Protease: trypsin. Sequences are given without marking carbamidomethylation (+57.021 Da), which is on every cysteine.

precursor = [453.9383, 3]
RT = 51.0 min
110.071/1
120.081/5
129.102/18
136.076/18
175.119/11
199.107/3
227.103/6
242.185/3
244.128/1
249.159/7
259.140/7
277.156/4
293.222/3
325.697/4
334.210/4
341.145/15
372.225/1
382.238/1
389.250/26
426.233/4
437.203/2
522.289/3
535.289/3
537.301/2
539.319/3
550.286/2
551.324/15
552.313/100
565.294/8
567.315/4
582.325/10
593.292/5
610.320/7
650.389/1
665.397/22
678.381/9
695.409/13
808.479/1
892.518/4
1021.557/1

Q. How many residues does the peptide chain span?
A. Its length is 11 residues.

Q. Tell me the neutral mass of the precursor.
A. Neutral mass: 1358.793 Da; formula: (m/z − 1.00728) × 3.

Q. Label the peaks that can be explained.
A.
175.119 y_1 +R
389.250 y_3 +LT
552.313 y_4 +Y
665.397 y_5 +L
892.518 y_7 +NL
1021.557 y_8 +E
242.185 b_2 +LK
582.325 b_5 +PEN
695.409 b_6 +L
259.140 y_2-NH3
372.225 y_3-NH3
535.289 y_4-NH3
565.294 b_5-NH3
678.381 b_6-NH3
199.107 internal-PE-CO
227.103 internal-PE
249.159 internal-LY-CO
277.156 internal-LY
341.145 internal-PEN
567.315 internal-PENLL
136.076 imm(Y)

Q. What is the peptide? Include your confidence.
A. LKPENLLYLTR (0.98)

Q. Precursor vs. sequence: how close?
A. The calculated m/z equals 453.9380; accordingly, the error equals +0.6 ppm.

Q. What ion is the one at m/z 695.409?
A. m/z 695.409 corresponds to b_6, i.e. the first 6 residues (LKPENL), charge 1+.